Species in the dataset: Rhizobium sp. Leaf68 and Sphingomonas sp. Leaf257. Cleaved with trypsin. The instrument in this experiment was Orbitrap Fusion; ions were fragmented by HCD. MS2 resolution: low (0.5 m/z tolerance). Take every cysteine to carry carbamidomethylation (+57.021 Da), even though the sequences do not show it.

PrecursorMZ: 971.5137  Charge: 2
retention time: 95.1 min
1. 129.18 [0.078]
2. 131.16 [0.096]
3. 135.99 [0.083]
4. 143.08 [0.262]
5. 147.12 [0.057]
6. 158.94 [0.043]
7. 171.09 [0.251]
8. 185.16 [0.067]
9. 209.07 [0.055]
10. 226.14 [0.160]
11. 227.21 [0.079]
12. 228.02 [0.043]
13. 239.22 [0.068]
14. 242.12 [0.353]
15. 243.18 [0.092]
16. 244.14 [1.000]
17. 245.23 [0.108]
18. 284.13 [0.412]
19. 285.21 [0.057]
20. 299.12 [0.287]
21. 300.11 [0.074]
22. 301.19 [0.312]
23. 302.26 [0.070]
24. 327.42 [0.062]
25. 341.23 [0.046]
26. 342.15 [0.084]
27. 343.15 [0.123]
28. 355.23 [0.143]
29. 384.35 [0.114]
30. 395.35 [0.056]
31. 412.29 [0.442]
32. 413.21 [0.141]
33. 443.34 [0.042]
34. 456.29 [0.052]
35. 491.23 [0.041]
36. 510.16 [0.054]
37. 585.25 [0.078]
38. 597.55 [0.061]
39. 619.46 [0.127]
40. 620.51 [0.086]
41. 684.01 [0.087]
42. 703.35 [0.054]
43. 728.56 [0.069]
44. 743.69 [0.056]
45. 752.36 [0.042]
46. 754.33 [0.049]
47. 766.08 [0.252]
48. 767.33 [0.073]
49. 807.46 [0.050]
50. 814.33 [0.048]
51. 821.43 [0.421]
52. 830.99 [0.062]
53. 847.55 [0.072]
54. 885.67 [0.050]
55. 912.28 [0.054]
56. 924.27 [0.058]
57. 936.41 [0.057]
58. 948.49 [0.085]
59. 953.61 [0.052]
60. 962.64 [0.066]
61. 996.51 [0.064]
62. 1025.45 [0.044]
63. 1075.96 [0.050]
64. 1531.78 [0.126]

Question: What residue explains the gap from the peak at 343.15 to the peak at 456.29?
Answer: The interval measures 113.14 and matches leucine or isoleucine (L/I), residue mass 113.08.

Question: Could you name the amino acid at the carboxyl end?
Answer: Lysine, written K.

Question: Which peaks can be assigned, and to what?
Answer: 129.18 (y1-H2O) | 135.99 (Imm-Y) | 143.08 (a2) | 147.12 (y1) | 171.09 (b2) | 226.14 (y2-H2O) | 244.14 (y2) | 284.13 (b3) | 343.15 (y3) | 384.35 (a4) | 395.35 (b4-NH3) | 412.29 (b4) | 413.21 (b4 iso1) | 456.29 (y4) | 491.23 (b5-H2O) | 619.46 (y5) | 766.08 (y14++) | 847.55 (y7) | 962.64 (p-H2O++) | 996.51 (b10)

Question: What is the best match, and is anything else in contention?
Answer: IGIQPEDGGEVVEYLVPK
Match confidence: almost certain
Runners-up: none